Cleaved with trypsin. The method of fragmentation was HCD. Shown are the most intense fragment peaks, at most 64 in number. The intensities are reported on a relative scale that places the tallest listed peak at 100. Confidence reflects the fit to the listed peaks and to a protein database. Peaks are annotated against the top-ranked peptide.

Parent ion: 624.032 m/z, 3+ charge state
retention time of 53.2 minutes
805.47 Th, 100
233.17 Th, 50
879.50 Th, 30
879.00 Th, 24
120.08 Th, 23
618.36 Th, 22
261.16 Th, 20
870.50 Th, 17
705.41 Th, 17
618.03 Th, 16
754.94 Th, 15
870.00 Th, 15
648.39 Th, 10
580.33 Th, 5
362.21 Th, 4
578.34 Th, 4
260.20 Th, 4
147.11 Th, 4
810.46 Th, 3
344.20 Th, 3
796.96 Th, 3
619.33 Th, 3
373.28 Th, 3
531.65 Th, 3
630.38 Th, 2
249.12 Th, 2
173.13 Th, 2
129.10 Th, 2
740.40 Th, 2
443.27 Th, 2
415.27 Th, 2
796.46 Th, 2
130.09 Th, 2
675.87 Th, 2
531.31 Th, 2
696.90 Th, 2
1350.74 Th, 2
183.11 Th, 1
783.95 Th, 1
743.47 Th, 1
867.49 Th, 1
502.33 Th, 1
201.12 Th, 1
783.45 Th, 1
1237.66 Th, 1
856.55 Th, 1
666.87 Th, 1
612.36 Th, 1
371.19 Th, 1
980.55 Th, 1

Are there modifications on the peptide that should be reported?
None to report.

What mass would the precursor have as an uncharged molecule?
It is 1869.074 Da, since (m/z − 1.00728) × 3 gives that value.

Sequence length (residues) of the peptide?
It contains 16 residues.

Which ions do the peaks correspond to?
imm F = 120.08; y1-H2O = 129.10; y1-NH3 = 130.09; y1 = 147.11; int TV-CO = 173.13; int TV-H2O = 183.11; int TV = 201.12; a2 = 233.17; int FT = 249.12; y2 = 260.20; b2 = 261.16; b3-H2O = 344.20; b3 = 362.21; int IQE = 371.19; y3 = 373.28; b4-H2O = 443.27; y4 = 502.33; p-H2O^3+ = 618.03; p-NH3^3+ = 618.36; y5 = 630.38; y11^2+ = 648.39; b12-H2O^2+ = 675.87; y12-NH3^2+ = 696.90; y12^2+ = 705.41; b13-H2O^2+ = 740.40; y6 = 743.47; y13^2+ = 754.94; y14-H2O^2+ = 796.46; y14^2+ = 805.47; b7-H2O = 810.46; y7 = 856.55; b8-H2O = 867.49; y15-H2O^2+ = 870.00; y15-H2O^2+ iso1 = 870.50; y15^2+ = 879.00; y15^2+ iso1 = 879.50

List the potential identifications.
IFTVNPRGELIQELIK
Match probability: 99%
Other contenders: none

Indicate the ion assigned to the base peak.
m/z 805.47 is assigned as y14^2+, that is, the last 14 residues (TVNPRGELIQELIK), charge 2+.

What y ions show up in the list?
y1, y2, y3, y4, y5, y6, y7, y11, y12, y13, y14 and y15.